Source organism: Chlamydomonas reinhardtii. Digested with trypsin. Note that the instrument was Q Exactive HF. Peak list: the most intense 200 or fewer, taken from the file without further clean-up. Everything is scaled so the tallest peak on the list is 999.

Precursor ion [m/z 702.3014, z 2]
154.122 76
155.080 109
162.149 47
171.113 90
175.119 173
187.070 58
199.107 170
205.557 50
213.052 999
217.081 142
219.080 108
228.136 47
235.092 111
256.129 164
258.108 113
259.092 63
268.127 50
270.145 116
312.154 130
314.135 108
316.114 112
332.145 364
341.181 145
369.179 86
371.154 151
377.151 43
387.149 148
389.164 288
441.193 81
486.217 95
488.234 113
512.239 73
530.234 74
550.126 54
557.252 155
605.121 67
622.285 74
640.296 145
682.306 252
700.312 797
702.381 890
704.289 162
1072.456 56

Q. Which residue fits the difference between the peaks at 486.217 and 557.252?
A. The step is 71.035; alanine (A) has residue mass 71.037 and matches it.

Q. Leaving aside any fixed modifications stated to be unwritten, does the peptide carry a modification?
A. Yes, it has oxidation on M7.

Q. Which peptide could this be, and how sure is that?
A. AGEEVAM(ox)PDVGPTD (secure, 99%)

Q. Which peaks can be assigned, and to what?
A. 235.092 -> y2, 332.145 -> y3, 389.164 -> y4, 488.234 -> y5, 700.312 -> y7, 258.108 -> b3, 387.149 -> b4, 486.217 -> b5, 557.252 -> b6, 704.289 -> b7, 1072.456 -> b11, 217.081 -> y2-H2O, 314.135 -> y3-H2O, 371.154 -> y4-H2O, 682.306 -> y7-H2O, 640.296 -> b7-CH4SO, 155.080 -> internal GP, 171.113 -> internal VA, 187.070 -> internal GE, 199.107 -> internal PT, 219.080 -> internal AM(ox), 256.129 -> internal GPT, 259.092 -> internal EE, 312.154 -> internal PDV, 316.114 -> internal GEE

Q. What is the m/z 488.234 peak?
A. For m/z 488.234, the assignment is y5: the last 5 residues (VGPTD), charge 1+.

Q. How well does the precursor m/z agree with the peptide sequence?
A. The m/z calculates to 702.3034, so the error is -2.8 ppm.

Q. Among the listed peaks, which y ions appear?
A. y2, y3, y4, y5 and y7.